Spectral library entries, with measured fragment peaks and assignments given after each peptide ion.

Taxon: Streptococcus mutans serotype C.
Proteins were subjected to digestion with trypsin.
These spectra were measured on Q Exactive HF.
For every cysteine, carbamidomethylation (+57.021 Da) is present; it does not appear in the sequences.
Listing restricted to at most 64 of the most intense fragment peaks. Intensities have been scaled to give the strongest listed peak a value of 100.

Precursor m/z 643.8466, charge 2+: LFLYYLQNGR
101.071 7 imm Q
102.055 3
104.053 9
110.071 21
115.086 3
120.081 60 imm F
129.102 16
130.086 6
136.076 40 imm Y
147.112 4
157.134 20
173.128 7
175.119 10 y1
185.128 22
185.165 10
187.071 4
187.143 3
199.180 8
201.123 11
204.135 7
217.235 8
217.262 7
226.117 12
230.113 7
232.140 3 y2
233.164 98 a2
249.160 20 int(LY-CO)
251.149 3
254.149 3
261.159 97 b2
277.154 12 int(LY)
298.212 7
299.138 6 int(YY-CO)
301.185 3
303.658 9
303.698 4
327.132 10 int(YY)
346.182 10 y3
354.213 4
374.242 14 b3
379.202 3
419.226 6
424.223 3 int(FLY)
440.216 9 int(LYY)
457.220 8
466.250 4
474.240 21 y4
580.281 7
587.327 38 y5
594.348 20
709.371 8
733.370 4
750.388 77 y6
769.402 3
822.461 6
875.447 14
896.419 3 y7-NH3
913.450 100 y7
921.524 4
954.305 4
988.517 7
1026.535 63 y8
1173.596 9 y9
1184.660 15
Posterior probability: 0.99